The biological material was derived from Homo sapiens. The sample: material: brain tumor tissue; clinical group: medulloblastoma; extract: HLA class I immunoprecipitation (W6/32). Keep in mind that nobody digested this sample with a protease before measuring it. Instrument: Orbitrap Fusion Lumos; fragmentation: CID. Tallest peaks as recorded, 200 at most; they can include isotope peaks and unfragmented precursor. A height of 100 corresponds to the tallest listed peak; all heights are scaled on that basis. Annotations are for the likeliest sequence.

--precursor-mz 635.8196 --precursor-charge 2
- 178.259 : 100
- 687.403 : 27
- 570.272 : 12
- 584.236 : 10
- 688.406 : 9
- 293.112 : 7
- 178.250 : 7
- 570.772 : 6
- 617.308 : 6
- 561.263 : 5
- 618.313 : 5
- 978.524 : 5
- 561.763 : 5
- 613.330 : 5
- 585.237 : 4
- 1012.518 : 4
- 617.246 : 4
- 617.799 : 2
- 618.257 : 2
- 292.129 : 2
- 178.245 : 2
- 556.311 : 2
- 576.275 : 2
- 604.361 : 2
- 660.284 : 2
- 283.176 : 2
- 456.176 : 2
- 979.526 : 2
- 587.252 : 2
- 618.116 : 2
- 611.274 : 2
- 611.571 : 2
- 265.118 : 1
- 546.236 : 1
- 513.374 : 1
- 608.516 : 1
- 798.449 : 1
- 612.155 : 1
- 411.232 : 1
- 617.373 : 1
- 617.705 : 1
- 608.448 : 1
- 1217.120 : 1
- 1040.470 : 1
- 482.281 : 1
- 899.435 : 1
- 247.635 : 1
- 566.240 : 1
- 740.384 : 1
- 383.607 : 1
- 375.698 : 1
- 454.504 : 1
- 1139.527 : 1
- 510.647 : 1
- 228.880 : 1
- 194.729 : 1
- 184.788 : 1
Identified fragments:
mz,ion
687.403,y7
570.272,b10^2+
584.236,b4
688.406,y7 isotope
293.112,b2
570.772,b10^2+ isotope
561.263,b10-H2O^2+
978.524,y9
561.763,b10-H2O^2+ isotope
585.237,b4 isotope
556.311,PGKSSV internal
283.176,PGK internal
456.176,b3
979.526,y9 isotope
265.118,a2
411.232,QPGK internal
1040.470,b9
1139.527,b10
Sequence: YEYQPGKSSVL [high]
Modified residues: none | Elemental formula: C58H87N13O19 | Error: +0.4 ppm | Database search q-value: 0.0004 | Source protein: Sorbin and SH3 domain-containing protein 1 (SORBS1, Q9BX66) | Measured neutral mass: 1269.625 Da | Order taken from the database: Y1-E2, P5-S9